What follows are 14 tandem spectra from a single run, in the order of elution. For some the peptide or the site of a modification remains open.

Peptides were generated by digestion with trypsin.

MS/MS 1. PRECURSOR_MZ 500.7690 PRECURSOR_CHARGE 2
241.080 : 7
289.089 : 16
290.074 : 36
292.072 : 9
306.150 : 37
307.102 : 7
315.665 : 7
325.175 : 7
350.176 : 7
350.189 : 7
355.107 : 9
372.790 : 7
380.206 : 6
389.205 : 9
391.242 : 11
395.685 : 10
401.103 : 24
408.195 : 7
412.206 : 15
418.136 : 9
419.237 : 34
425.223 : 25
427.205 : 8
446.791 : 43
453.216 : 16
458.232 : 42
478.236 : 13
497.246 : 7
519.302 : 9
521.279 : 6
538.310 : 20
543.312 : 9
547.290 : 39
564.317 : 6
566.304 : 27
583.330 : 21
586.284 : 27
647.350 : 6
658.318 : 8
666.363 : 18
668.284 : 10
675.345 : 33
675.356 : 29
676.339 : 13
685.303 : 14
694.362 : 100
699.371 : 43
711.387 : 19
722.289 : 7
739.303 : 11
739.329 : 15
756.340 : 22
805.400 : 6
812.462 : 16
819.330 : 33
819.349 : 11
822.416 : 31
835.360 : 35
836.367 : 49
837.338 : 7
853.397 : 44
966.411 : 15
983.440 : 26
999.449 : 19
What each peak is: 350.19 is y6^2, 458.23 is y4, 543.31 is b5, 586.28 is y5, 699.37 is y6, 812.46 is y7
ID: TSLLQPGER [probable]

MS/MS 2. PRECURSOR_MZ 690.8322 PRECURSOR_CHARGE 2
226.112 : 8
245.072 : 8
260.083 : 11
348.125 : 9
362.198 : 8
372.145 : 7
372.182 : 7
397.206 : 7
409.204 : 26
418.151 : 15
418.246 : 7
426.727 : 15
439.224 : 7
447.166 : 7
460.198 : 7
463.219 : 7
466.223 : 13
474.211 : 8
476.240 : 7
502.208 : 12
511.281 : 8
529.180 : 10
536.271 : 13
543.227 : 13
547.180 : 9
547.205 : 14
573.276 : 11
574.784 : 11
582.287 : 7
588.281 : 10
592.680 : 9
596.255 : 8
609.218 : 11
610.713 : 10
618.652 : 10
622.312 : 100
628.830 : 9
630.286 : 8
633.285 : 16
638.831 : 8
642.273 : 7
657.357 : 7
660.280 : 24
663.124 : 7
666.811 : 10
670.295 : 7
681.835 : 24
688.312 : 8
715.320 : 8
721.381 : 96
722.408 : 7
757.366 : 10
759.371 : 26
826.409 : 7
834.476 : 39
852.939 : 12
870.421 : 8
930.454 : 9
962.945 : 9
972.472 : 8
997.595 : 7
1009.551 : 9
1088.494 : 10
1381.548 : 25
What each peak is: 260.08 is int GSD, 409.20 is y3, 418.15 is b5, 466.22 is y4, 529.18 is b6-18, 547.21 is b6, 574.78 is y11-17^2, 622.31 is y6, 642.27 is b7-18, 660.28 is b7, 681.84 is precursor-18^2, 721.38 is y7, 834.48 is y8, 972.47 is b11
ID: ASGSDEIVGVGFDK [probable]

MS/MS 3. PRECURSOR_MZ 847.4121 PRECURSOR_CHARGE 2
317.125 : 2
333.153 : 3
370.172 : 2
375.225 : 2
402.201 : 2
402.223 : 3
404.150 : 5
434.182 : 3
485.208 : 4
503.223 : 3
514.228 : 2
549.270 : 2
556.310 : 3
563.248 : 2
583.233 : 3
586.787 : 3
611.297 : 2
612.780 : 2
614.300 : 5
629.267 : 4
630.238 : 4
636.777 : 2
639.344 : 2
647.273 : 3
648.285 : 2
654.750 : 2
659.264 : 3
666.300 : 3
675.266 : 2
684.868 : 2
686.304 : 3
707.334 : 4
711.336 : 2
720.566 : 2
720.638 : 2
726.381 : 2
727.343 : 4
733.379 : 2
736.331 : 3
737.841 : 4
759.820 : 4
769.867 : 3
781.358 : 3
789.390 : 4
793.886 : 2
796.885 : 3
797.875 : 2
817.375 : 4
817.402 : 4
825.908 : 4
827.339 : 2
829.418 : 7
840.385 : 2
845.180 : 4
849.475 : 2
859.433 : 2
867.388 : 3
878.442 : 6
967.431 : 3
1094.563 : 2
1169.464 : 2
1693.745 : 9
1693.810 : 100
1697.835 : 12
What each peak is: 317.13 is b3, 375.23 is y3, 404.15 is b4, 485.21 is b5-18, 503.22 is b5, 629.27 is b7-18, 647.27 is b7, 733.38 is y6, 789.39 is a9, 797.88 is y16^2, 817.38 is b9, 859.43 is y8-18, 1693.81 is precursor
ID: VGC[+57.0215]SVGSGIGSMQVVEK [probable]

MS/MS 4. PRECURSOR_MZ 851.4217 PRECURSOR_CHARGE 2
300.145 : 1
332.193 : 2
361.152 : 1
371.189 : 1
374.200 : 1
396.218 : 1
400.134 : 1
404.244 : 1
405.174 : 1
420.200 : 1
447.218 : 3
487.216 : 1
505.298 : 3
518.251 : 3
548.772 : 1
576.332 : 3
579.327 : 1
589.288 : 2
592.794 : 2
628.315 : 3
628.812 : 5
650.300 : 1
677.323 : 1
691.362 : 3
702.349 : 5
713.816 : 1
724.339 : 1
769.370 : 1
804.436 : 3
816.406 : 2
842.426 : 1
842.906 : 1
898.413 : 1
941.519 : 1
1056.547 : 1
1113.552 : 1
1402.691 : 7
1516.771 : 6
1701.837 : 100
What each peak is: 332.19 is int IFA, 404.24 is y4, 447.22 is b4, 505.30 is y5, 518.25 is b5, 548.77 is y11-17^2, 576.33 is y6, 589.29 is b6, 592.79 is y12^2, 628.32 is y13^2, 628.81 is y13^2 M+1, 691.36 is y7, 769.37 is b16-18^2, 804.44 is y8, 842.43 is precursor-18^2, 842.91 is precursor-17^2, 898.41 is b9, 941.52 is y9, 1056.55 is y10, 1113.55 is y11, 1402.69 is y14, 1701.84 is precursor
ID: ADIFAAGDHIDATAVSK [secure]

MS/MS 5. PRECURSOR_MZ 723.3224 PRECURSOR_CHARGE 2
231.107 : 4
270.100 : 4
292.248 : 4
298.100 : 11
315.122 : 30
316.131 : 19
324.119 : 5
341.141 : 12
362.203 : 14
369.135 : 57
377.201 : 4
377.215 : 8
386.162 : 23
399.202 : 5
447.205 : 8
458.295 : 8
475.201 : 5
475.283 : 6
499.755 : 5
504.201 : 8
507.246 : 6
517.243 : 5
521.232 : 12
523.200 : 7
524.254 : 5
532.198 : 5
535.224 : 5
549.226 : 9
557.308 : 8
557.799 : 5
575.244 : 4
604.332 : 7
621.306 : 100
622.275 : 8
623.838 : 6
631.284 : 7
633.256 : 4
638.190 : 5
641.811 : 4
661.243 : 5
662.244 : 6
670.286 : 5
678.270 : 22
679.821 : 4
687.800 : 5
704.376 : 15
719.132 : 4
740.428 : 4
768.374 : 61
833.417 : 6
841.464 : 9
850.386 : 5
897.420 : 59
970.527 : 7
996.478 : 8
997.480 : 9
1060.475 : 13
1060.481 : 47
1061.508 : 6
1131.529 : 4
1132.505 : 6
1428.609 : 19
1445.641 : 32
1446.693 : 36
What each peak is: 298.10 is b3-17, 315.12 is b3, 369.14 is b4-17, 377.22 is y3, 386.16 is b4, 475.20 is int PM[+15.9949]MV, 521.23 is a5, 523.20 is int FPM[+15.9949]M, 524.25 is y4, 532.20 is b5-17, 549.23 is b5, 557.31 is y5-64, 621.31 is y5, 622.28 is y10-17^2, 661.24 is b6-17, 678.27 is b6, 687.80 is y11^2, 704.38 is y6-64, 768.37 is y6, 833.42 is y7-64, 897.42 is y7, 996.48 is y8-64, 997.48 is y8-64 M+1, 1060.48 is y8, 1131.53 is y9, 1445.64 is precursor
ID: ANEAYEFPM[+15.9949]MVK [favoured] / ANEAYEFPMM[+15.9949]VK [outside chance]
Localization is not certain.

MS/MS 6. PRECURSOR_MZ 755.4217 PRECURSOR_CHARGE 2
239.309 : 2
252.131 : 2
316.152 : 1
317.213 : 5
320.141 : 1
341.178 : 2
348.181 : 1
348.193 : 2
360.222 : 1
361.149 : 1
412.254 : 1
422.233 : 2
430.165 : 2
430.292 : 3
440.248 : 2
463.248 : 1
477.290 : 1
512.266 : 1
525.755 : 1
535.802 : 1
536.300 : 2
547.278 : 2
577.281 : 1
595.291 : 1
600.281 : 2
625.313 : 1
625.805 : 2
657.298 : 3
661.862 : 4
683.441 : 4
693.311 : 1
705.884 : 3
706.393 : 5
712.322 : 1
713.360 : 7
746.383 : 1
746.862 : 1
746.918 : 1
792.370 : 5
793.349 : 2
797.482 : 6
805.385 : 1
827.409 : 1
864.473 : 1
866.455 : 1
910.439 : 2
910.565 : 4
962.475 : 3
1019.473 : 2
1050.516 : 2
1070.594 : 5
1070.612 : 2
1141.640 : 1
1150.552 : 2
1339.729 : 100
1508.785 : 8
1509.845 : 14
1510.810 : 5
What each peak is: 317.21 is y3, 341.18 is int APTA, 412.25 is a5, 422.23 is b5-18, 440.25 is b5, 535.80 is y10^2, 536.30 is y10^2 M+1, 600.28 is b6, 657.30 is int PTAC[+57.0215]IN, 661.86 is y13-17^2, 683.44 is y7, 705.88 is y14^2, 713.36 is b7, 797.48 is y8, 827.41 is b8, 910.57 is y9, 1070.59 is y10, 1141.64 is y11, 1339.73 is y13, 1509.85 is precursor
ID: VAPTAC[+57.0215]INGPVIIGK [secure]

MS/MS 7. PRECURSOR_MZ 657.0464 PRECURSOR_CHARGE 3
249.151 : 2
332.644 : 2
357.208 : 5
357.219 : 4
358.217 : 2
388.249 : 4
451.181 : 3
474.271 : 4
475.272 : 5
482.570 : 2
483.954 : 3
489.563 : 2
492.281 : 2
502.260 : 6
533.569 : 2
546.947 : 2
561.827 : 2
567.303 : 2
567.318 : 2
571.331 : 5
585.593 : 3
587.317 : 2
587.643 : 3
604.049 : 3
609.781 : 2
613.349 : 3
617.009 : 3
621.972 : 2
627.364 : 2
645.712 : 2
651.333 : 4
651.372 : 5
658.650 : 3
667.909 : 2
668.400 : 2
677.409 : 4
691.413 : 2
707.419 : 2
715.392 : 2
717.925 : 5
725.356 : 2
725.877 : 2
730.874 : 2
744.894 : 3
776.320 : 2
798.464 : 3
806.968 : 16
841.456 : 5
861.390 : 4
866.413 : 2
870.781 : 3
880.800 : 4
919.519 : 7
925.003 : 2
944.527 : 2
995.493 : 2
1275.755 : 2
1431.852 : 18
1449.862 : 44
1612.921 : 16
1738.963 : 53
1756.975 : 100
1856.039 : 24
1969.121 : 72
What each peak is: 357.21 is b4, 388.25 is y3, 502.26 is b5-18, 561.83 is y10-18^2, 627.36 is y11^2, 651.37 is precursor-17^3, 667.91 is y12-18^2, 668.40 is b13-18^2, 677.41 is b13^2, 798.46 is y14-17^2, 806.97 is y14^2, 919.52 is y17-18^2, 1431.85 is y13-18, 1449.86 is y13, 1612.92 is y14, 1738.96 is y16-18, 1756.98 is y16, 1856.04 is y17, 1969.12 is precursor
ID: LVGSYPVIGIRPTIDGRR [probable]

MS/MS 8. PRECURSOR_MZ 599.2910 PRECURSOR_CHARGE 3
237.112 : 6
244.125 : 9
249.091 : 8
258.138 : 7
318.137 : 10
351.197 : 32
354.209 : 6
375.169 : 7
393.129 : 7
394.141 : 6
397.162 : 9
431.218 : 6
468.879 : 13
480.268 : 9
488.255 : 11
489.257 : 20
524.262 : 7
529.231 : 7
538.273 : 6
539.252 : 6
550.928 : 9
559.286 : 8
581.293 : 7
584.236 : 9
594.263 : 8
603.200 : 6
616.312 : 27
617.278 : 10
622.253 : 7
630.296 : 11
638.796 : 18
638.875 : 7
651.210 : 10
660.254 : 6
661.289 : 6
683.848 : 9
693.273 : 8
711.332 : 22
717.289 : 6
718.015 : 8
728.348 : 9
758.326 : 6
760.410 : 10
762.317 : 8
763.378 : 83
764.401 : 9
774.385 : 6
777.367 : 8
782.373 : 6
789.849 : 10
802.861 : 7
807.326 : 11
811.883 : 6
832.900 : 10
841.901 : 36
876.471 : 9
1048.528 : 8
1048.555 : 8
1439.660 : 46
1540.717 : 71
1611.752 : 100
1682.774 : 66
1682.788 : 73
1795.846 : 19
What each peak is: 351.20 is y3, 488.26 is y4, 524.26 is y9^2, 581.29 is y10^2, 616.31 is y5, 617.28 is b6-18, 630.30 is y11-17^2, 638.80 is y11^2, 711.33 is y12-18^2, 763.38 is y6, 832.90 is y15-18^2, 841.90 is y15^2, 876.47 is y7, 1439.66 is y12, 1540.72 is y13, 1611.75 is y14, 1682.79 is y15
ID: IAATYDNGNIFQHFGK [secure]

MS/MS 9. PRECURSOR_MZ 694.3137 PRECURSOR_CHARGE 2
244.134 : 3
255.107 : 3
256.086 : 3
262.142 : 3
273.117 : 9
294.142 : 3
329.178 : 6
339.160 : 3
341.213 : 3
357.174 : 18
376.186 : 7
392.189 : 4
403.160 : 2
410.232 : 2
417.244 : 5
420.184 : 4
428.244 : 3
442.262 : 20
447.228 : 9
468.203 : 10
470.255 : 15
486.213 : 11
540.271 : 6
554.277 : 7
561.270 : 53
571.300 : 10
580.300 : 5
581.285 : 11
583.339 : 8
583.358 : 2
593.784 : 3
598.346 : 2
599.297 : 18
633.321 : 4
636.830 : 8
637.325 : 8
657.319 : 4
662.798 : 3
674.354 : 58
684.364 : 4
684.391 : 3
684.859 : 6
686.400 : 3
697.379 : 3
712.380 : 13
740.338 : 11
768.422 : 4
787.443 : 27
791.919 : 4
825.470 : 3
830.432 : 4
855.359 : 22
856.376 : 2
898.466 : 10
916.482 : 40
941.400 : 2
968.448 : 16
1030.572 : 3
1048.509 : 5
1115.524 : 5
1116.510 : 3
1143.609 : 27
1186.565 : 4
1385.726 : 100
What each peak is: 255.11 is b3-18, 273.12 is b3, 392.19 is a4, 403.16 is b4-17, 417.24 is y3, 420.18 is b4, 580.30 is y4, 593.78 is y9^2, 740.34 is y5, 855.36 is y6, 968.45 is y7, 1115.52 is y8, 1186.57 is y9
ID: NSAFLDC[+57.0215]YIER [probable]

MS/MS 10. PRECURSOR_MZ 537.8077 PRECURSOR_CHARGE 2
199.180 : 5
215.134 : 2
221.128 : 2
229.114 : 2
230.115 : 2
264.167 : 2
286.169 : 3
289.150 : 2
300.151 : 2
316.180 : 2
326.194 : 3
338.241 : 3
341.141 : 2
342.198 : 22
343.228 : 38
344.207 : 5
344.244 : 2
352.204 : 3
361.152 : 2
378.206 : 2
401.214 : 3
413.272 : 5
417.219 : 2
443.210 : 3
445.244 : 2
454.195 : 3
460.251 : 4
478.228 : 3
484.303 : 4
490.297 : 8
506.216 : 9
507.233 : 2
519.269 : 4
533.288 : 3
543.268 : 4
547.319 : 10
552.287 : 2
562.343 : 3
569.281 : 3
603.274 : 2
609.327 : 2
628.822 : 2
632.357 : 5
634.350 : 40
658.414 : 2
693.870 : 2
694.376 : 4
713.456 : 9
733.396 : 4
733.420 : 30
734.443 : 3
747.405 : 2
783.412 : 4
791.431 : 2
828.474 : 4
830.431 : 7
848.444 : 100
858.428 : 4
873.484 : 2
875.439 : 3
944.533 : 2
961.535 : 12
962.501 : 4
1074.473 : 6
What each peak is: 199.18 is a2, 342.20 is b3, 343.23 is y3, 401.21 is int GFPV, 490.30 is y4, 547.32 is y5, 634.35 is y6, 733.42 is y7, 830.43 is y8-18, 848.44 is y8, 961.54 is y9
ID: LIDVSGFPVK [secure]

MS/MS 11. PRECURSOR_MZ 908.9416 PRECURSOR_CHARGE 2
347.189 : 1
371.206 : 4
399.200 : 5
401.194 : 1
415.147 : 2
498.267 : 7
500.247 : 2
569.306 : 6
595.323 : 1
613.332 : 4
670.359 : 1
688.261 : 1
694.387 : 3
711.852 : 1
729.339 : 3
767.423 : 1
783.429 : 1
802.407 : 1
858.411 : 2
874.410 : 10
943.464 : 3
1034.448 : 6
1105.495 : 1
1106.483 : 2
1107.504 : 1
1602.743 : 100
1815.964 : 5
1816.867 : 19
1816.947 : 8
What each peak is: 347.19 is y3, 595.32 is b6-18, 613.33 is b6, 694.39 is b7-18, 783.43 is b8, 874.41 is y8, 943.46 is b9, 1034.45 is y9, 1816.87 is precursor
ID: VIPGM[+15.9949]VVAC[+57.0215]PSDDIEAK [probable]

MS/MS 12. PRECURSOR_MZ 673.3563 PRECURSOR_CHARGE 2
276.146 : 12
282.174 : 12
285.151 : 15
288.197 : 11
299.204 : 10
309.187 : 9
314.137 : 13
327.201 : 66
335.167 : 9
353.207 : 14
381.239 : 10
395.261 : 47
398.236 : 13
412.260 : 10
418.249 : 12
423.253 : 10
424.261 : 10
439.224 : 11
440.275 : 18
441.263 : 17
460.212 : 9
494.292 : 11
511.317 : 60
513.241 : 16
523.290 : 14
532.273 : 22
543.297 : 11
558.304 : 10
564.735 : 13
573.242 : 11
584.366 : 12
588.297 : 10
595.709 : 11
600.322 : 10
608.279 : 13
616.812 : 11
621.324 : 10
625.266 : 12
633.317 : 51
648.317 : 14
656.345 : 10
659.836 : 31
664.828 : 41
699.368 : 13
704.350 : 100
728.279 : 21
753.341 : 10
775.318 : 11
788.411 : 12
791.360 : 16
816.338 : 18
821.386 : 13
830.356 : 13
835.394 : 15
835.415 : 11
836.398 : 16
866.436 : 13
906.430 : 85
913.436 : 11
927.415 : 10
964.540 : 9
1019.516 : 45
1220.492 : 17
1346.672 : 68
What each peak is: 299.20 is a3, 309.19 is b3-18, 327.20 is b3, 494.29 is b5-17, 511.32 is b5, 532.27 is y5, 633.32 is y6, 704.35 is y7, 835.39 is y8, 836.40 is y8 M+1, 906.43 is y9, 1019.52 is y10
ID: VNLLAMATDAAQK [secure]

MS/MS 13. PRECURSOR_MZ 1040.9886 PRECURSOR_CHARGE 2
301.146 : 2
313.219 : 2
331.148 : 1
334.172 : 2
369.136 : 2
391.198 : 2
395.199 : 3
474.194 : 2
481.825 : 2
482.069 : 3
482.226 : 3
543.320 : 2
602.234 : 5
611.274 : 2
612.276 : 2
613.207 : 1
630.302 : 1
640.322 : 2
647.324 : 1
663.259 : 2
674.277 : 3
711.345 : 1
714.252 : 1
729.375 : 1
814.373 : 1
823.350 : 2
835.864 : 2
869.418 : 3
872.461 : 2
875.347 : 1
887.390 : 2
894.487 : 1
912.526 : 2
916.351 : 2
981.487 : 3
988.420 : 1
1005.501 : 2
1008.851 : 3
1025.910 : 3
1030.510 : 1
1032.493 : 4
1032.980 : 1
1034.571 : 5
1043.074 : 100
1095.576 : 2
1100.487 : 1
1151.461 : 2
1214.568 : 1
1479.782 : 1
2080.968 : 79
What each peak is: 395.20 is y3, 482.23 is y4, 602.23 is b6, 611.27 is y5, 640.32 is y12^2, 916.35 is b9, 981.49 is y9
ID: ATGENEAENAIISAVESGYR [probable]

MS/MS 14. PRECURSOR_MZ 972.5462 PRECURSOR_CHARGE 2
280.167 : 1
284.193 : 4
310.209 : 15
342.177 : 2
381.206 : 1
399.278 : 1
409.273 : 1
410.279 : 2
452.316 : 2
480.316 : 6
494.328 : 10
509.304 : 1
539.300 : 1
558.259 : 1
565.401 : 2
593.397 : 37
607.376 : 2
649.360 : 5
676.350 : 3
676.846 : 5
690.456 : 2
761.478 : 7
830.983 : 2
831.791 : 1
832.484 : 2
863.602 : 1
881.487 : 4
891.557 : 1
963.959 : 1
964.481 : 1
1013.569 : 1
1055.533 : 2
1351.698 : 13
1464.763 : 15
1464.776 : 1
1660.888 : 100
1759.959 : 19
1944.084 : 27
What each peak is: 284.19 is b3, 310.21 is int LVP, 480.32 is b5, 565.40 is a6, 593.40 is b6, 607.38 is int PVLPSI, 649.36 is y5, 676.35 is y11^2, 676.85 is y11^2 M+1, 690.46 is b7, 1351.70 is y11, 1464.78 is y12, 1660.89 is y14, 1759.96 is y15, 1944.08 is precursor
ID: ALVPVLPSIEEFPYTIR [probable]